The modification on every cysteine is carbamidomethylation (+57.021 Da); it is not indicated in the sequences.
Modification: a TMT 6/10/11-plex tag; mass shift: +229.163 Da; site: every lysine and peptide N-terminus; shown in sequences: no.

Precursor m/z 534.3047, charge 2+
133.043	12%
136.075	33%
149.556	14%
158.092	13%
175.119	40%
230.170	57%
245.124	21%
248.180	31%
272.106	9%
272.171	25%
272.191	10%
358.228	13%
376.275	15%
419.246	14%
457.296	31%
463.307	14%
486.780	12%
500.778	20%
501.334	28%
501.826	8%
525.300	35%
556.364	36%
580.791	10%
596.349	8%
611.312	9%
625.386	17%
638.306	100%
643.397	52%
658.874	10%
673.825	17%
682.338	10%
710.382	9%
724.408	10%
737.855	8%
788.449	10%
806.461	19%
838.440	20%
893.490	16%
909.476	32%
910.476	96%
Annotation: 136.075 Y immonium; 158.092 y1-17; 175.119 y1; 230.170 tag ion; 245.124 y2-17; 358.228 b2; 457.296 b3; 525.300 precursor-18(2+); 556.364 b4; 611.312 y5; 625.386 b5-18; 643.397 b5; 710.382 y6; 788.449 b6-18; 806.461 b6; 893.490 b7
Candidate: GAVVSYSR
Confidence: firm
Lower-ranked matches: none found
Elemental formula: C44[13C]4H79N12[15N]O14 | Monoisotopic mass: 1066.5974 Da | Precursor mass error: -2.4 ppm | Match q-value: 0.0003 | Taxon: Chaetomium thermophilum | Residues whose order the peaks leave open: G1-A2

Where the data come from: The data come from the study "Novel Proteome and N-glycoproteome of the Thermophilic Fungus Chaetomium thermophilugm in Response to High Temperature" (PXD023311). Taxonomy: Thermochaetoides thermophila. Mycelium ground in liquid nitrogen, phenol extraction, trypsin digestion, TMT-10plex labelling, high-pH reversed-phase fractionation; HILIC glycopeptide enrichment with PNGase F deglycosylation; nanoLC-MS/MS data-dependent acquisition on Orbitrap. Conditions of this sample: strain: CGMCC 3.17990; material: mycelium; medium: CCM medium; time: 3 days growth; temperature: 30, 50 and 55 °C mixed in one TMT set; fraction: 17. Digested with trypsin. Spectra from Q Exactive Plus, fragmentation method HCD.